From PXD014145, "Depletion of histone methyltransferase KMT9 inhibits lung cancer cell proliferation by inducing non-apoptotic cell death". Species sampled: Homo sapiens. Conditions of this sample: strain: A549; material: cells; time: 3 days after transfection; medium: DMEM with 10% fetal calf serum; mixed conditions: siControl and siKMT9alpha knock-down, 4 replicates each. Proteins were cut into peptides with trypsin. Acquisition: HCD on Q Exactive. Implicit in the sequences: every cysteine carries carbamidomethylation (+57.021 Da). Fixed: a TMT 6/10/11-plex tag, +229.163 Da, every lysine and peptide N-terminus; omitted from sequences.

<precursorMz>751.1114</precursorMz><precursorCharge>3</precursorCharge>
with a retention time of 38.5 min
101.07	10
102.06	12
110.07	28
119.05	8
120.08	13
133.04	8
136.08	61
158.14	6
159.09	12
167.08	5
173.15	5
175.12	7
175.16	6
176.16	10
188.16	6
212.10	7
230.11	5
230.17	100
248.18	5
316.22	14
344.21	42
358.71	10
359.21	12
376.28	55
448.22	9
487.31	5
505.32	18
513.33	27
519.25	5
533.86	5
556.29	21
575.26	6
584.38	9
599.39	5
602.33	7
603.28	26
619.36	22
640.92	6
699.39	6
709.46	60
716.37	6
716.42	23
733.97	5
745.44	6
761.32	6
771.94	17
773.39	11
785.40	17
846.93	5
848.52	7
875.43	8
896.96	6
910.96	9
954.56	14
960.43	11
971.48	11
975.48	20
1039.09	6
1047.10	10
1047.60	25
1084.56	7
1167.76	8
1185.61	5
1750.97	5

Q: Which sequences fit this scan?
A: NPDTQWITKPVHK, 99%

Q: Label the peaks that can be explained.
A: y1 at 376.28; y2 at 513.33; y4 at 709.46; y5++ at 533.86; y6 at 1167.76; y6++ at 584.38; y7++ at 640.92; y8++ at 733.97; y10++ at 848.52; y12++ at 954.56; b1 at 344.21; b3 at 556.29; b5 at 785.40; b6 at 971.48; b7 at 1084.56; b8 at 1185.61; b9++ at 771.94; a1 at 316.22; parent-NH3+++ at 745.44; int TQ-H2O at 212.10; int TQ at 230.11; Imm-Q at 101.07; Imm-H at 110.07; Imm-W at 159.09; whole tag at 230.17

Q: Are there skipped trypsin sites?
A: There are none.

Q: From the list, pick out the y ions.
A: y1, y2, y4, y5, y6, y7, y8, y10 and y12.

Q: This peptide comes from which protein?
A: Large ribosomal subunit protein eL15 (RPL15, P61313), residues 145 to 157.